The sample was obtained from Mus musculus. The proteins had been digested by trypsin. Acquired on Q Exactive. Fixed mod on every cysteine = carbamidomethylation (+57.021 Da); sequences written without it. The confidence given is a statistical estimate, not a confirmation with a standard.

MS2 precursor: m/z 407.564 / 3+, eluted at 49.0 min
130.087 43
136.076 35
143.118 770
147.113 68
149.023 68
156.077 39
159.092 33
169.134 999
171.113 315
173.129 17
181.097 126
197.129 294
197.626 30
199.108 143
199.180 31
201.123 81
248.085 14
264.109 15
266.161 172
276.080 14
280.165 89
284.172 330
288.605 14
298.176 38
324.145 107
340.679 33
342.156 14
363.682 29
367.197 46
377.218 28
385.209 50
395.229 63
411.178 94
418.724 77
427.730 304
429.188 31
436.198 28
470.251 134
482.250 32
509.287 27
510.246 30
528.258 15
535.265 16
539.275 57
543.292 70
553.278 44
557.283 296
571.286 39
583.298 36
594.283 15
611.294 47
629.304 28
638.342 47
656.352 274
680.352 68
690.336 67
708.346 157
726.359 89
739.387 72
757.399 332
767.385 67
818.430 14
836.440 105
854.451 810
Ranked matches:
1. AVPVPTVSWHK (prob. 99%)
Molecular formula: C58H89N15O14 | Calculated mass: 1219.6713 Da | Intensity explained: 86% | Residues whose order the peaks leave open: A1-V2, P3-V4
Peaks accounted for:
147.113 y1
284.172 y2
470.251 y3
557.283 y4
656.352 y5
757.399 y6
854.451 y7
427.730 y7(2+)
171.113 b2
130.087 y1-NH3
266.161 y2-H2O
539.275 y4-H2O
638.342 y5-H2O
739.387 y6-H2O
836.440 y7-H2O
418.724 y7-H2O(2+)
143.118 a2
169.134 int. VP-CO
173.129 int. TV-CO
181.097 int. PT-H2O
197.129 int. VP
199.108 int. PT
201.123 int. TV
280.165 int. VPT-H2O
298.176 int. VPT
324.145 int. WH
385.209 int. PTVS
395.229 int. PVPT
411.178 int. SWH
510.246 int. VSWH
571.286 int. PTVSW
708.346 int. PTVSWH
159.092 imm. W